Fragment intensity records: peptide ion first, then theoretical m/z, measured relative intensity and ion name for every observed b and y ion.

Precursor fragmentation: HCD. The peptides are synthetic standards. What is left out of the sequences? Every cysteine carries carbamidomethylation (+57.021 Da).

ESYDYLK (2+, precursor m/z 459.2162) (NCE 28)
147.113[502] "y1"
217.082[42] "b2"
260.197[419] "y2"
351.179[263] "y5²⁺"
394.695[50] "y6²⁺"
423.260[567] "y3"
495.172[5] "b4"
538.287[999] "y4"
701.350[528] "y5"
788.383[142] "y6"

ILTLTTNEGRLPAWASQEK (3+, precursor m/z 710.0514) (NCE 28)
147.113[42] "y1"
227.175[255] "b2"
276.155[14] "y2"
328.223[133] "b3"
404.214[17] "y3"
458.730[9] "y8²⁺"
491.246[44] "y4"
550.309[11] "b10²⁺"
562.283[44] "y5"
621.833[47] "y11²⁺"
686.354[18] "y12²⁺"
743.376[80] "y13²⁺"
748.362[34] "y6"
793.900[153] "y14²⁺"
844.424[438] "y15²⁺"
900.966[256] "y16²⁺"
916.452[60] "y8"
951.489[999] "y17²⁺"
1008.031[130] "y18²⁺"

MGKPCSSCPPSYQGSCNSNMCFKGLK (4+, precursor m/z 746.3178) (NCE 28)
147.113[60] "y1"
189.069[21] "b2"
260.197[13] "y2"
317.164[48] "b3"
317.218[142] "y3"
331.143[16] "b6²⁺"
374.659[26] "b7²⁺"
376.710[14] "y6²⁺"
414.217[19] "b4"
445.313[41] "y4"
454.675[131] "b8²⁺"
499.252[20] "y8²⁺"
503.201[72] "b9²⁺"
542.768[20] "y9²⁺"
551.728[27] "b10²⁺"
574.248[48] "b5"
592.382[26] "y5"
595.244[30] "b11²⁺"
598.597[16] "y15³⁺"
599.789[28] "y10²⁺"
659.959[51] "y17³⁺"
661.280[51] "b6"
676.775[21] "b12²⁺"
679.804[52] "y11²⁺"
692.310[999] "y18³⁺"
723.320[40] "y12²⁺"
745.653[31] "y19³⁺"
748.312[127] "b7"
751.831[285] "y13²⁺"
815.860[140] "y14²⁺"
883.453[51] "y7"
889.369[47] "y23³⁺"
897.392[186] "y15²⁺"
908.342[557] "b8"
908.358[557] "b24³⁺"
940.908[147] "y16²⁺"
951.074[40] "y25³⁺"
989.434[483] "y17²⁺"
997.496[52] "y8"
1037.961[476] "y18²⁺"
1084.528[22] "y9"
1189.480[27] "b11"
1198.571[26] "y10"
1358.601[20] "y11"
1502.655[28] "y13"

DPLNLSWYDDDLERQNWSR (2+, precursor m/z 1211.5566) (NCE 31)
175.119[20] "y1"
213.087[6] "b2"
262.151[5] "y2"
326.171[15] "b3"
440.214[26] "b4"
448.230[6] "y3"
553.298[31] "b5"
562.273[8] "y4"
602.297[26] "y9²⁺"
640.330[15] "b6"
659.810[55] "y10²⁺"
690.332[18] "y5"
717.324[11] "y11²⁺"
826.409[14] "b7"
846.433[28] "y6"
891.895[9] "y13²⁺"
935.411[12] "y14²⁺"
989.473[24] "b8"
991.953[17] "y15²⁺"
1048.975[13] "y16²⁺"
1088.560[64] "y8"
1104.500[17] "b9"
1105.517[37] "y17²⁺"
1154.043[999] "y18²⁺"
1219.527[14] "b10"
1318.613[37] "y10"
1334.554[9] "b11"

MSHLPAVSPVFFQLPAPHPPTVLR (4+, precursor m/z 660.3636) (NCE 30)
175.119[60] "y1"
235.115[213] "b4²⁺"
341.716[107] "y6²⁺"
356.139[210] "b3"
362.214[32] "y10³⁺"
410.245[85] "y7²⁺"
412.210[63] "b8²⁺"
458.772[398] "y8²⁺"
460.737[269] "b9²⁺"
469.223[339] "b4"
494.290[59] "y9²⁺"
510.271[64] "b10²⁺"
542.817[999] "y10²⁺"
583.805[46] "b11²⁺"
585.372[74] "y5"
599.359[380] "y11²⁺"
606.014[120] "y16³⁺"
635.024[19] "y17³⁺"
637.313[132] "b6"
657.339[14] "b12²⁺"
663.388[190] "y12²⁺"
682.425[773] "y6"
736.381[212] "b7"
736.922[519] "y13²⁺"
810.456[626] "y14²⁺"
819.484[57] "y7"
823.413[307] "b8"
859.991[105] "y15²⁺"
908.517[128] "y16²⁺"
916.536[226] "y8"
920.466[19] "b9"
952.033[35] "y17²⁺"
987.573[59] "y9"
1019.534[193] "b10"
1084.626[503] "y10"
1085.612[271] "y20²⁺"
1166.603[94] "b11"
1197.710[20] "y11"

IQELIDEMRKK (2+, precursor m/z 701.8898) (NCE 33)
147.113[207] "y1"
242.150[902] "b2"
275.208[60] "y2"
371.193[813] "b3"
431.309[62] "y3"
484.277[189] "b4"
516.797[49] "y8²⁺"
562.349[208] "y4"
581.318[143] "y9²⁺"
645.348[271] "y10²⁺"
691.392[409] "y5"
806.419[640] "y6"
919.503[599] "y7"
1032.587[502] "y8"
1128.572[50] "b9"
1161.630[999] "y9"
1289.688[47] "y10"

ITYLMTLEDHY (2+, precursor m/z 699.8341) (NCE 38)
182.081[97] "y1"
215.139[498] "b2"
319.140[999] "y2"
378.202[242] "b3"
434.167[519] "y3"
563.210[310] "y4"
676.294[320] "y5"
777.341[440] "y6"
908.382[576] "y7"
1021.466[247] "y8"
1184.529[156] "y9"
1285.577[67] "y10"

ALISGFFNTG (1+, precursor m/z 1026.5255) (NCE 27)
177.087[34] "y2"
185.128[143] "b2"
291.130[213] "y3"
298.213[168] "b3"
385.245[125] "b4"
438.198[260] "y4"
442.266[242] "b5"
585.267[151] "y5"
589.334[999] "b6"
642.288[129] "y6"
729.320[409] "y7"
736.403[572] "b7"
842.404[200] "y8"
850.446[285] "b8"
951.493[407] "b9"
955.488[18] "y9"

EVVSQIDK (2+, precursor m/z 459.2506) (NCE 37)
147.113[285] "y1"
229.118[193] "b2"
262.140[690] "y2"
295.661[6] "y5²⁺"
328.187[9] "b3"
345.195[4] "y6²⁺"
375.224[531] "y3"
503.282[117] "y4"
543.277[27] "b5"
590.314[999] "y5"
689.383[410] "y6"
788.451[13] "y7"

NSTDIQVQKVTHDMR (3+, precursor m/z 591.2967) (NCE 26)
175.119[24] "y1"
202.082[246] "b2"
306.159[371] "y2"
443.732[42] "y7²⁺"
507.761[94] "y8²⁺"
507.764[94] "b9²⁺"
557.295[220] "y9²⁺"
557.299[220] "b10²⁺"
558.245[87] "y4"
621.325[217] "y10²⁺"
659.293[102] "y5"
659.299[102] "b6"
677.867[298] "y11²⁺"
733.865[45] "b13²⁺"
735.380[586] "y12²⁺"
758.361[123] "y6"
758.368[123] "b7"
785.904[999] "y13²⁺"
829.420[352] "y14²⁺"
886.456[31] "y7"
1014.515[25] "y8"
1014.521[25] "b9"

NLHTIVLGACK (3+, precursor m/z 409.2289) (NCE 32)
147.113[151] "y1"
189.594[12] "y3²⁺"
218.105[10] "y4²⁺"
274.647[31] "y5²⁺"
290.166[12] "b5²⁺"
307.143[490] "y2"
365.193[196] "b3"
378.181[155] "y3"
435.202[999] "y4"
466.241[303] "b4"
499.776[12] "y9²⁺"
548.286[459] "y5"
579.325[242] "b5"
647.354[56] "y6"
678.393[193] "b6"
861.486[11] "y8"

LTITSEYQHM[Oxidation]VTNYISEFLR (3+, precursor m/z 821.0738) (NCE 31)
175.119[346] "y1"
215.139[999] "b2"
435.271[139] "y3"
651.346[739] "y5"
763.377[274] "y12²⁺"
764.430[470] "y6"
927.493[246] "y7"
973.459[154] "y15²⁺"
1016.975[329] "y16²⁺"
1041.536[309] "y8"
1067.499[726] "y17²⁺"
1124.041[389] "y18²⁺"
1142.584[328] "y9"
1174.565[221] "y19²⁺"
1241.652[193] "y10"

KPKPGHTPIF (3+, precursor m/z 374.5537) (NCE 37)
166.086[999] "y1"
226.155[242] "b2"
279.170[9] "y2"
307.668[9] "y5²⁺"
323.195[90] "b6²⁺"
336.179[36] "y6²⁺"
354.250[38] "b3"
373.719[120] "b7²⁺"
376.223[13] "y3"
422.245[46] "b8²⁺"
451.303[23] "b4"
508.324[19] "b5"
614.330[25] "y5"
645.383[61] "b6"
671.351[114] "y6"
746.431[57] "b7"

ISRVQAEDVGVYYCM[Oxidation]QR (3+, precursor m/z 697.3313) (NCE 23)
175.119[49] "y1"
201.123[15] "b2"
303.178[39] "y2"
305.625[43] "y4²⁺"
328.198[10] "b6²⁺"
357.224[11] "b3"
387.157[180] "y5²⁺"
392.719[18] "b7²⁺"
450.233[279] "b8²⁺"
456.293[6] "b4"
468.689[579] "y6²⁺"
499.767[94] "b9²⁺"
518.223[103] "y7²⁺"
528.278[410] "b10²⁺"
546.734[95] "y8²⁺"
577.812[248] "b11²⁺"
584.352[57] "b5"
596.268[39] "y9²⁺"
610.244[482] "y4"
653.781[9] "y10²⁺"
655.389[41] "b6"
659.344[110] "b12²⁺"
740.875[30] "b13²⁺"
773.307[820] "y5"
784.431[75] "b7"
820.891[7] "b14²⁺"
899.458[351] "b8"
936.370[999] "y6"
945.435[11] "y15²⁺"
958.438[11] "b16²⁺"
988.951[11] "y16²⁺"
998.527[218] "b9"
1035.439[111] "y7"
1055.548[621] "b10"
1092.460[320] "y8"
1154.616[432] "b11"
1191.529[10] "y9"
1306.555[16] "y10"
1317.680[104] "b12"
1480.743[18] "b13"